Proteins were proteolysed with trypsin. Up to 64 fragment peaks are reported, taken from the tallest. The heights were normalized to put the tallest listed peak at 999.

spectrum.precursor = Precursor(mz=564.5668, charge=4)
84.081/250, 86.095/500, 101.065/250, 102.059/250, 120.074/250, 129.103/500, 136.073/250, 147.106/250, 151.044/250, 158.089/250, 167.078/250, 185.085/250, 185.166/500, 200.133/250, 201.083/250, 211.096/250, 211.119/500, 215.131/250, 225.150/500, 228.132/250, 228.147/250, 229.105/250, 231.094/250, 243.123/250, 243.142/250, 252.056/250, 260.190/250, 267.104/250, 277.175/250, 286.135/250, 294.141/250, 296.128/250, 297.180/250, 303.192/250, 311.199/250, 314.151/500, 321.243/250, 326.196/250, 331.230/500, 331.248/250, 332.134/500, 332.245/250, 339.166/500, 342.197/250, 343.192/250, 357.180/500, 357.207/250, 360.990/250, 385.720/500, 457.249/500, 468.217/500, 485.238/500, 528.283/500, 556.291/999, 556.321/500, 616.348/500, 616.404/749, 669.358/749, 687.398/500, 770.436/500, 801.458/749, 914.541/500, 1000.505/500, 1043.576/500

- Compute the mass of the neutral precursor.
  Computed: 2254.238 Da. Method: (m/z − 1.00728) × 4.

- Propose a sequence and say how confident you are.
  #1 ARQEAITTELVEINAGVEALK: very strong

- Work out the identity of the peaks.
  * 331.230 = y3 +ALK
* 687.398 = y7
* 801.458 = y8 +N
* 914.541 = y9 +I
* 1043.576 = y10 +E
* 228.147 = b2 +AR
* 485.238 = b4 +QE
* 243.123 = b4++
* 556.291 = b5 +A
* 669.358 = b6 +I
* 1000.505 = b9 +TTE
* 129.103 = y1-H2O
* 211.119 = b2-NH3
* 468.217 = b4-NH3
* 457.249 = a4
* 228.132 = int AGV
* 84.081 = imm(K-NH3)
* 86.095 = imm(L/I)

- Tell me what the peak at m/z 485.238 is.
  The ion at m/z 485.238 is b4, corresponding to the first 4 residues (ARQE), charge 1+.

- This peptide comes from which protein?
  ATP synthase gamma chain (atpG, P56082, Helicobacter pylori), residues 281 to 301.